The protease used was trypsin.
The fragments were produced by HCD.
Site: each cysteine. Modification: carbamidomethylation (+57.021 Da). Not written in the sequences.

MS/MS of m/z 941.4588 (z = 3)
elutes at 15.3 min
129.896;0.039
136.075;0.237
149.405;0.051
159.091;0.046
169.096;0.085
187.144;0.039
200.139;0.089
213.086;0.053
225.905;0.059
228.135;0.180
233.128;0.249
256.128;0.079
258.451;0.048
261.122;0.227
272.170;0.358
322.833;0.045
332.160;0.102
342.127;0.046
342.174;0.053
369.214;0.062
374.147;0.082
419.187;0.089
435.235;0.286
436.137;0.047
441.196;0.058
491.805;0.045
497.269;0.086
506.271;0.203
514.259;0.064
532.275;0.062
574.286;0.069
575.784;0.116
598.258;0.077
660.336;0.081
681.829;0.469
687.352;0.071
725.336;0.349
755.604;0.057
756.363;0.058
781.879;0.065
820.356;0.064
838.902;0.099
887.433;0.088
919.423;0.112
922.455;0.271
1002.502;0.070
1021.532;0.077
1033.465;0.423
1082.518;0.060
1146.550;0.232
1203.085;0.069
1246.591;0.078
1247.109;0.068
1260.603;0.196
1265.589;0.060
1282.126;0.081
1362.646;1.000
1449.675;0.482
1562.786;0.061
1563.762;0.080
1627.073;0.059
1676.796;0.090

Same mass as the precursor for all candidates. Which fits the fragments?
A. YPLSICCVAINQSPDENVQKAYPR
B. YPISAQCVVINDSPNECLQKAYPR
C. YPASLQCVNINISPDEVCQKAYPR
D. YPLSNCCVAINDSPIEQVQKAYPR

C, YPASLQCVNINISPDEVCQKAYPR. b and y ions that find a matching peak: 4 for A, 8 for B, 25 for C and 4 for D.

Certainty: 95%
Ions assigned: {"y2": 272.17, "y3": 435.24, "y4": 506.27, "y7": 922.46, "y8": 1021.53, "y9 2+": 575.78, "y10": 1265.59, "y11": 1362.65, "y11 2+": 681.83, "y12": 1449.68, "y12 2+": 725.34, "y13": 1562.79, "y13 2+": 781.88, "y14": 1676.80, "y14 2+": 838.90, "b2": 261.12, "b3": 332.16, "b4": 419.19, "b5": 532.28, "b6": 660.34, "b7": 820.36, "b8": 919.42, "b9": 1033.47, "b10": 1146.55, "b11": 1260.60, "b5-H2O": 514.26, "a2": 233.13, "internal PA": 169.10, "internal KA": 200.14, "internal PD": 213.09, "internal NI": 228.14, "internal PAS": 256.13, "internal PDE": 342.13, "internal NIN": 342.17, "internal PASL": 369.21, "internal CVN": 374.15, "internal PDEV": 441.20, "internal PASLQ": 497.27, "immonium Y": 136.08}